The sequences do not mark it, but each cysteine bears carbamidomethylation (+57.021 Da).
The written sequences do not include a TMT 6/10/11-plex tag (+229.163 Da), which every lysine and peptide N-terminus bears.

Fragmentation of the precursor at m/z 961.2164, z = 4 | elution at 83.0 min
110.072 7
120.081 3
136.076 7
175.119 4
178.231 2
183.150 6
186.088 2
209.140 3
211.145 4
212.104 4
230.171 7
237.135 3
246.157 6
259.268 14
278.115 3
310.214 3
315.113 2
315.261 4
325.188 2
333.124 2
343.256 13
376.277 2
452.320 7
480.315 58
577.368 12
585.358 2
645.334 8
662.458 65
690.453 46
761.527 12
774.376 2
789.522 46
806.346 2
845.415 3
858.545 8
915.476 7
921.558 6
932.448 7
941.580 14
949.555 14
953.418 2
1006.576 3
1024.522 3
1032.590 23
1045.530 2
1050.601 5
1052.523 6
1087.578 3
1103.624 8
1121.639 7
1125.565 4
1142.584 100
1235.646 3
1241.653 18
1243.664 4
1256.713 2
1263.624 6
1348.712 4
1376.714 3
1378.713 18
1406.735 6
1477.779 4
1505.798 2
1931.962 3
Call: LHPLVCTAYNADFDGDQM(+15.99)AVHVPLSAEAQAEAR
Est. probability: 0.99
Modifications: oxidation on M18 | Chemical formula: C163[13C]4H258N45[15N]O54S2 | Theoretical neutral mass: 3840.8402 Da | Explained intensity: 85% | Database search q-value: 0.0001 | Observed mass: 3840.836 Da | Order not fixed by the main ion series: Y9-A19, A28-E31
Fragment matches:
* 175.12 = y1
* 246.16 = y2
* 645.33 = y6
* 774.38 = y7
* 845.42 = y8
* 932.45 = y9
* 1045.53 = y10
* 1142.58 = y11
* 1241.65 = y12
* 1378.71 = y13
* 1477.78 = y14
* 343.26 = b1
* 480.32 = b2
* 577.37 = b3
* 690.45 = b4
* 789.52 = b5
* 949.56 = b6
* 1050.60 = b7
* 1121.64 = b8
* 1125.57 = y11-17
* 1931.96 = y19-64
* 1032.59 = b7-18
* 1103.62 = b8-18
* 315.26 = a1
* 452.32 = a2
* 662.46 = a4
* 761.53 = a5
* 921.56 = a6
* 183.15 = internal PL-28
* 186.09 = internal NA
* 209.14 = internal VH-28
* 211.15 = internal PL
* 237.14 = internal VH
* 278.12 = internal YN
* 310.21 = internal PLV
* 315.11 = internal CTA-18
* 333.12 = internal CTA
* 110.07 = immonium H
* 120.08 = immonium F
* 136.08 = immonium Y
* 230.17 = tag ion

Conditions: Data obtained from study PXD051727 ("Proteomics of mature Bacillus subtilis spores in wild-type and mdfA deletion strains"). Sample species: Bacillus subtilis PY79. Experimental condition: strain: PY79; material: mature spores; extract: high pH reversed-phase peptide fraction; fraction: 3. Proteins were digested with trypsin. MS used: Orbitrap Fusion.